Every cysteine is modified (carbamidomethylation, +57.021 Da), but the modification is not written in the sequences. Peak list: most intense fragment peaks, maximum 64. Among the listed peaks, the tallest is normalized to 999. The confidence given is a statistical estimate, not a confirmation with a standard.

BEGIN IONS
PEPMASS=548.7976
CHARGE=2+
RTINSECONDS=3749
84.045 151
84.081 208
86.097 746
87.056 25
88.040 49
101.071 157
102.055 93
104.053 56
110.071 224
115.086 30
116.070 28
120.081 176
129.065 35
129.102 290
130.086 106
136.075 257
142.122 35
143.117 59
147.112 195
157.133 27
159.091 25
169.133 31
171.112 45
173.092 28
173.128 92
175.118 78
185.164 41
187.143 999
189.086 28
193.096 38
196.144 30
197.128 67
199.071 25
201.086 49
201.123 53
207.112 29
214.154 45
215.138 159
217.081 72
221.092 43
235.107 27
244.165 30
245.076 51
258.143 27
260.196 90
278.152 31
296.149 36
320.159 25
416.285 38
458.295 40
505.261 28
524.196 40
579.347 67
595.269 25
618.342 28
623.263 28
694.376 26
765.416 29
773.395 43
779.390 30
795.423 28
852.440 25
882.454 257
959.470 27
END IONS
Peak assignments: y1 (147.112), y2 (260.196), y4 (416.285), y5 (579.347), y6 (694.376), y7 (795.423), y8 (882.454), b2 (215.138), y1-H2O (129.102), y1-NH3 (130.086), b2-H2O (197.128), a2 (187.143), int IS-CO (173.128), int ST (189.086), int YG-CO (193.096), int TD-H2O (199.071), int IS (201.123), int TD (217.081), int YG (221.092), int YGV (320.159), Imm-K-NH3 (84.081), Imm-L/I (86.097), Imm-D (88.040), Imm-Y (136.075)
Putative peptide: TISTDYGVLK [firm, 99%]
Modified residues: none; Monoisotopic mass: 1095.5812 Da; Mass error: -0.5 ppm; Share of listed intensity explained: 66%; Protein match: Peroxiredoxin-1 (PRDX1, A0A671UQR2); Taxon: Sparus aurata; Precursor neutral mass: 1095.581 Da; Order not shown by the fragments: T1-I2, G7-V8

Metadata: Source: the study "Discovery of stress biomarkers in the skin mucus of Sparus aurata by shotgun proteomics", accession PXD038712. The biological source of the sample is Sparus aurata. Conditions of this sample: material: skin mucus; treatment: hypoxia. Digest: trypsin. Instrument for these spectra: Q Exactive.